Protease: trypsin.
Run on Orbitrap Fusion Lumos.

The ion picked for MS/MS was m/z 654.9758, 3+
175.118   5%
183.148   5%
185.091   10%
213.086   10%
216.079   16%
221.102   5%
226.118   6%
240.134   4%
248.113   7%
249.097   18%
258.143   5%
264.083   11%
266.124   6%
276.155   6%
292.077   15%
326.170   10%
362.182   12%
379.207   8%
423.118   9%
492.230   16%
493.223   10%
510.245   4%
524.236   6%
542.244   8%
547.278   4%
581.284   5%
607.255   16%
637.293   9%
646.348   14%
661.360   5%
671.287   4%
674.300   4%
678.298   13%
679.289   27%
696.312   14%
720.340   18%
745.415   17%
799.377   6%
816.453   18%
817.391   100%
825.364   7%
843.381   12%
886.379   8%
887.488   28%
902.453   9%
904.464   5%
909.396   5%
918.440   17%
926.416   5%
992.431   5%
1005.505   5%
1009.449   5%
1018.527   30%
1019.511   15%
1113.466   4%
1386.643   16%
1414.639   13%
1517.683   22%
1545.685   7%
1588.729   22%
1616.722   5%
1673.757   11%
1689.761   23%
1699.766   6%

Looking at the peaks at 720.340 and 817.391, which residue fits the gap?
Gap 97.051: proline (P), residue mass 97.053.

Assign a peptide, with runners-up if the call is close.
QHIMADFTTTPLDSEEK (high)

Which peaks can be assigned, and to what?
b2-H2O+: 248.11
b2-NH3+: 249.10
y2-H2O+: 258.14
b2+: 266.12
y2+: 276.16
int PLD: 326.17
b3-NH3+: 362.18
b3+: 379.21
y4+: 492.23
b4-NH3+: 493.22
b4+: 510.25
int PLDSE: 542.24
b5+: 581.28
y5+: 607.26
int PLDSEE: 671.29
b6-H2O+: 678.30
b6-NH3+: 679.29
b6+: 696.31
y6+: 720.34
y7-H2O+: 799.38
y7+: 817.39
b7-H2O+: 825.36
b7+: 843.38
y8+: 918.44
b8-H2O+: 926.42
Likely co-fragmented peptide: C(cam)MMAAVVEATAR (2+), giving y1+ 175.12, b2+ 292.08, b3+ 423.12, y5+ 547.28, y6+ 646.35, y7+ 745.42, y8+ 816.45, y9+ 887.49, y10+ 1018.53